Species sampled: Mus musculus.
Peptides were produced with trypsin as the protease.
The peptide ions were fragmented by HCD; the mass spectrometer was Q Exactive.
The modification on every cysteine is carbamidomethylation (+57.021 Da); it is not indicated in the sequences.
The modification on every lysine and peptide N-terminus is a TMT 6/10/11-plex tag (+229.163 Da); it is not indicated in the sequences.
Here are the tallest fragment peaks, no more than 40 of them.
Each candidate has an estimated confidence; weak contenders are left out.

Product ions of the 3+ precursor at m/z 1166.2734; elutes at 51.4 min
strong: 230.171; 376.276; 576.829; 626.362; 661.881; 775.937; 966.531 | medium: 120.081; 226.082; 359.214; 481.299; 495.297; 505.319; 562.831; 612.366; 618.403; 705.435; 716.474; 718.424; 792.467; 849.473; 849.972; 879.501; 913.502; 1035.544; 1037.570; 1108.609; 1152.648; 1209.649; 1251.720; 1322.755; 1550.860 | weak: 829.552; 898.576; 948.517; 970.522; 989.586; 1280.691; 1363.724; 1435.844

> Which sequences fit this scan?
EKLCYVALDFENEM[+15.9949]ATAASSSSLEK (0.90)

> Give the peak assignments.
b9²⁺ at 775.937, intact tag at 230.171, b7²⁺ at 661.881, y1 at 376.276, b6²⁺ at 626.362, b5²⁺ at 576.829, y7 at 966.531, y2 at 505.319, b4²⁺ at 495.297, y8 at 1037.570, y6 at 879.501, y5 at 792.467, y4 at 705.435, y9 at 1108.609, y3 at 618.403, y10 at 1209.649, b6 at 1251.720, immonium F at 120.081, b8²⁺ at 718.424, b10²⁺ iso1 at 849.972, b13²⁺ at 1035.544, b2 at 716.474, b9 at 1550.860, b7 at 1322.755, b10²⁺ at 849.473, b5 at 1152.648, b1 at 359.214, b3 at 829.552, b8 at 1435.844, b4 at 989.586, y11 at 1280.691, y7-H2O at 948.517, y12-CH4SO at 1363.724

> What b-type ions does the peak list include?
b1, b2, b3, b4, b5, b6, b7, b8, b9, b10 and b13.